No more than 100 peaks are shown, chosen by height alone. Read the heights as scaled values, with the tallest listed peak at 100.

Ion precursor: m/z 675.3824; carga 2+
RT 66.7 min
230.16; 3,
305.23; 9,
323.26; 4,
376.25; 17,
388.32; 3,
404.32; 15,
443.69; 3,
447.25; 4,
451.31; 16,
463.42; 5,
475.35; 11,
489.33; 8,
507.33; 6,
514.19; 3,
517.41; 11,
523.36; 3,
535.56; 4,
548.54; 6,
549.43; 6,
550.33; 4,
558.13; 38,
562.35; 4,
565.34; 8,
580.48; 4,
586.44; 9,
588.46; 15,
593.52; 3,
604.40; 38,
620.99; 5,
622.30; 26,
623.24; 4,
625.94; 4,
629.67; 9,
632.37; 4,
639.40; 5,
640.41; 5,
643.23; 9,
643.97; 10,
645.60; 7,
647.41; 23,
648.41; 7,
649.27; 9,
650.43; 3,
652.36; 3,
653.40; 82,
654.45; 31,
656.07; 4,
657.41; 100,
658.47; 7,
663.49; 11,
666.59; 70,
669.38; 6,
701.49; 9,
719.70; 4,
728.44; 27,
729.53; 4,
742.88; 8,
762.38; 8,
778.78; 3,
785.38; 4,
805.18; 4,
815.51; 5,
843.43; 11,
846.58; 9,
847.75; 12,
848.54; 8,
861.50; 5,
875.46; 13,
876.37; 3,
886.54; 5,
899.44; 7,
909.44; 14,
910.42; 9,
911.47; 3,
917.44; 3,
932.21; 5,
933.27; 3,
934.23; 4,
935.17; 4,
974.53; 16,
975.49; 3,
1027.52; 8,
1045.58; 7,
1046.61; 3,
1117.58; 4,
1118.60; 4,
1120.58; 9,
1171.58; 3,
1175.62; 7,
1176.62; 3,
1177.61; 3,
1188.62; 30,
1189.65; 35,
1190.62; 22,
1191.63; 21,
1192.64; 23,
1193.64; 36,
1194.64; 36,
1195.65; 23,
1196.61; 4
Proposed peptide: [TMTpro]-AVLINAC[Carbamidomethyl]ER
Certainty: strong
Formula: C51[13C]7H101N15[15N]2O17S | Mass error: +3.3 ppm | Matched intensity: 16% | Cleavages seen: 7 of 8 | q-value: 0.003 | Taxon: Rattus norvegicus | Stretches of unproven order: C7-E8
Peak assignments: 376.25 b1, 475.35 b2, 588.46 b3, 649.27 y5, 650.43 y5 M+1, 666.59 precursor-H2O^2+, 701.49 b4, 762.38 y6, 815.51 b5, 875.46 y7, 876.37 y7 M+1, 886.54 b6, 974.53 y8, 975.49 y8 M+1, 1175.62 b8, 1176.62 b8 M+1

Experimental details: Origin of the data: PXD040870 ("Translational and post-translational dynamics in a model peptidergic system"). The sample was sourced from Rattus norvegicus. Sample details: strain: Sprague Dawley; material: supraoptic nucleus (neuronal cell bodies); group: treatments mixed within TMT plex: control and 48 h water deprivation; fraction: 13. Cleavage enzyme: trypsin. Peptides were fragmented with CID and the spectra were recorded on Orbitrap Fusion Lumos. Low-resolution MS/MS; allow 0.5 m/z on fragment masses.